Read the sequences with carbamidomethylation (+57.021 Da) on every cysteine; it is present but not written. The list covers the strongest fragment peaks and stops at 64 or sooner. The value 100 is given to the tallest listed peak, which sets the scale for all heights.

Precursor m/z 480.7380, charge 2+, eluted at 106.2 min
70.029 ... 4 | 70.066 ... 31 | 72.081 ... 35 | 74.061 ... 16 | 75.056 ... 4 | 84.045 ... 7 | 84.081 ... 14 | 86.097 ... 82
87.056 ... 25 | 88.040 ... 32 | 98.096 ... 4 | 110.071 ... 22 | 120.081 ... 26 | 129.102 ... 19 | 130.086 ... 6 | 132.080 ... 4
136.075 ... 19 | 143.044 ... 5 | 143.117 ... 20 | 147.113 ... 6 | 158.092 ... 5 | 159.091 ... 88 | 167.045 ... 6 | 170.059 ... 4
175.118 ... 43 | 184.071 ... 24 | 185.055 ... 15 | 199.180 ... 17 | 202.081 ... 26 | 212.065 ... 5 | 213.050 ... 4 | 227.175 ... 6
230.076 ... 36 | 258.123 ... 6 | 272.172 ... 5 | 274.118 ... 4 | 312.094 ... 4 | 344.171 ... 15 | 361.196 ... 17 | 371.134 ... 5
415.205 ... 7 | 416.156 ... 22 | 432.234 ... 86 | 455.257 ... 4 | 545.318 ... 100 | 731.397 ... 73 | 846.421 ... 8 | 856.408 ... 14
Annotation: immonium L/I = 86.097 | a1 = 87.056 | immonium D = 88.040 | y1-NH3 = 158.092 | immonium W = 159.091 | y1 = 175.118 | a2 = 202.081 | b2-H2O = 212.065 | b2-NH3 = 213.050 | b2 = 230.076 | internal AW = 258.123 | y2-NH3 = 344.171 | y2 = 361.196 | y3-NH3 = 415.205 | b3 = 416.156 | y3 = 432.234 | y4 = 545.318 | y5 = 731.397 | y6 = 846.421
Possible peptides: {"NDWIAWR": "99%"}
Modifications: none
Molecular formula: C45H61N13O11
Calculated monoisotopic mass: 959.4613 Da
Precursor error: +0.1 ppm
Share of listed intensity explained: 66%
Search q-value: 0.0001
Protein: Tryptophan-rich protein (PBANKA_0524300, A0A509AJ75)
Residues: 271-277
Species: Plasmodium berghei
Precursor neutral mass: 959.461 Da

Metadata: Proteins were proteolysed with trypsin. Analysis was carried out on Q Exactive Plus.